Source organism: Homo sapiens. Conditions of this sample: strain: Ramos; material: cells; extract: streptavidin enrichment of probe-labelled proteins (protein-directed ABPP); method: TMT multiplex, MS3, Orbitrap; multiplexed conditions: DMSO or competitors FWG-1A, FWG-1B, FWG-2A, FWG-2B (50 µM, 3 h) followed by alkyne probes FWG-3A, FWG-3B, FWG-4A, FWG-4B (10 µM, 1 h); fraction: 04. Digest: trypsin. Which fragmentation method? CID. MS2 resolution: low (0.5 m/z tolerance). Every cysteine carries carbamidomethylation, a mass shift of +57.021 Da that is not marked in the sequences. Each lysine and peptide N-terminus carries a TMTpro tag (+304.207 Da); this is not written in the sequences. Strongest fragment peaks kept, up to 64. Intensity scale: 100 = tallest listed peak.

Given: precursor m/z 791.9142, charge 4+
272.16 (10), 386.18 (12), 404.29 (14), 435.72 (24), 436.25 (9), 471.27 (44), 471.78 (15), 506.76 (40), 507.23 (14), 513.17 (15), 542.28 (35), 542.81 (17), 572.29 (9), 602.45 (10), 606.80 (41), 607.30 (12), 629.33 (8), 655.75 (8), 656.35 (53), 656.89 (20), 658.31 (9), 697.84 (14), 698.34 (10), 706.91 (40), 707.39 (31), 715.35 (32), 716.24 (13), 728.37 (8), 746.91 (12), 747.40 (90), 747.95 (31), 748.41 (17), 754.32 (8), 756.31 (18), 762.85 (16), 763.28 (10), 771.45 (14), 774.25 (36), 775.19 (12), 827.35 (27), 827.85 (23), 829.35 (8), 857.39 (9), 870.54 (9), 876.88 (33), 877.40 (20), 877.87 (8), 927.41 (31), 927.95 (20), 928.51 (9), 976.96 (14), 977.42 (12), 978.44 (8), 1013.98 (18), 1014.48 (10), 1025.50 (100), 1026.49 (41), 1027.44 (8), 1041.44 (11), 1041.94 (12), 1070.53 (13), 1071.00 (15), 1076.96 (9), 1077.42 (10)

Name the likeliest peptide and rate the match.
VPAAGAVAAAEVTVEDAEALPAAAGEQEPR
Match probability: 0.99

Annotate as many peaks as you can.
272.16 y2 | 658.31 y5 | 715.35 y6 | 857.39 y8 | 1025.50 y10 | 762.85 y15 2+ | 827.35 y16 2+ | 876.88 y17 2+ | 927.41 y18 2+ | 976.96 y19 2+ | 1041.94 y20 2+ | 1077.42 y21 2+ | 404.29 b1 | 572.29 b3 | 771.45 b6 | 870.54 b7 | 1013.98 b19 2+ | 1070.53 b20 2+ | 698.34 y6-NH3 | 716.24 y6 isotope | 1026.49 y10 isotope

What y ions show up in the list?
y2, y5, y6, y8, y10, y15, y16, y17, y18, y19, y20 and y21.

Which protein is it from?
Eukaryotic translation initiation factor 2-alpha kinase 3 (EIF2AK3, Q9NZJ5), residues 59 to 88.